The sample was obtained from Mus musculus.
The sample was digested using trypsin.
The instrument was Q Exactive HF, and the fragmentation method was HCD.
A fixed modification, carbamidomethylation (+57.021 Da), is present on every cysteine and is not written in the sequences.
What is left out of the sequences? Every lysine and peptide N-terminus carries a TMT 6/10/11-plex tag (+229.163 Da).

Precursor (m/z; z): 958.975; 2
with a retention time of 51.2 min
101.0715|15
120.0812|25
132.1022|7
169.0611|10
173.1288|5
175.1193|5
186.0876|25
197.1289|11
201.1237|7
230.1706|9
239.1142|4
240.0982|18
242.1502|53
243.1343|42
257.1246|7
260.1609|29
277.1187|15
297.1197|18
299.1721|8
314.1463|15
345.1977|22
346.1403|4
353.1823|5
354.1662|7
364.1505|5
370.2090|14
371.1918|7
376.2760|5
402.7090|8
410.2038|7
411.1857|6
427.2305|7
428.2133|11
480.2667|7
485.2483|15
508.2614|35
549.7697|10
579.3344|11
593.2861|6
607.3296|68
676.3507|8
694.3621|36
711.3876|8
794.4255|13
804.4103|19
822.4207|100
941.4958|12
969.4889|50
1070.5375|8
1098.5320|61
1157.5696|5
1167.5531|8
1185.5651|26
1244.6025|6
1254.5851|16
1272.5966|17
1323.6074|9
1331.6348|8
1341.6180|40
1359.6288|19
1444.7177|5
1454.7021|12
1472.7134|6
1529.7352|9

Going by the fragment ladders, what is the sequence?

A neutral mass of 1915.935 Da follows from the precursor at m/z 958.975 with charge 2+.

Take a proton (1.007) as the start and read the b series from the N-terminus:
b1 345.1977: +344.1904 = D with the terminal +229.16
b2 508.2614: +163.0637 = Y
b3 607.3296: +99.0682 = V
b4 694.3621: +87.0325 = S
b5 822.4207: +128.0586 = Q
b6 969.4889: +147.0682 = F
b7 1098.5320: +129.0431 = E
b8 1185.5651: +87.0331 = S
b9 1272.5966: +87.0315 = S
b10 1359.6288: +87.0322 = S
b11 1472.7134: +113.0846 = L/I
b12 1529.7352: +57.0218 = G
From the final b ion to the full peptide (MH+, water subtracted): 369.20 = an unread stretch

So far the sequence reads DYVSQFESSSLG<gap 369.20>, with masses in place of the unread parts. I and L are not distinguished.

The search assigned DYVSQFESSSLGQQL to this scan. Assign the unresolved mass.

369.20: QQL, 369.201 by calculation
Calculated mass 1915.937 Da; observed 1915.935 Da.

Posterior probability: 99%
Peak assignments: immonium Q (101.07) | immonium F (120.08) | y1 (132.10) | int SL-CO (173.13) | int GQ (186.09) | int SL (201.12) | tag ion (230.17) | y2-H2O (242.15) | y2-NH3 (243.13) | int QQ (257.12) | y2 (260.16) | int FE (277.12) | int LGQ (299.17) | int GQQ (314.15) | b1 (345.20) | int FES-H2O (346.14) | int FES (364.15) | y3-H2O (370.21) | y3-NH3 (371.19) | y4-H2O (427.23) | y4-NH3 (428.21) | a2 (480.27) | b2 (508.26) | a3 (579.33) | b3 (607.33) | b4-H2O (676.35) | b4 (694.36) | a5 (794.43) | b5-H2O (804.41) | b5 (822.42) | a6 (941.50) | b6 (969.49) | a7 (1070.54) | b7 (1098.53) | a8 (1157.57) | b8-H2O (1167.55) | b8 (1185.57) | a9 (1244.60) | b9-H2O (1254.59) | b9 (1272.60) | a10 (1331.63) | b10-H2O (1341.62) | b10 (1359.63) | a11 (1444.72) | b11-H2O (1454.70) | b11 (1472.71) | b12 (1529.74)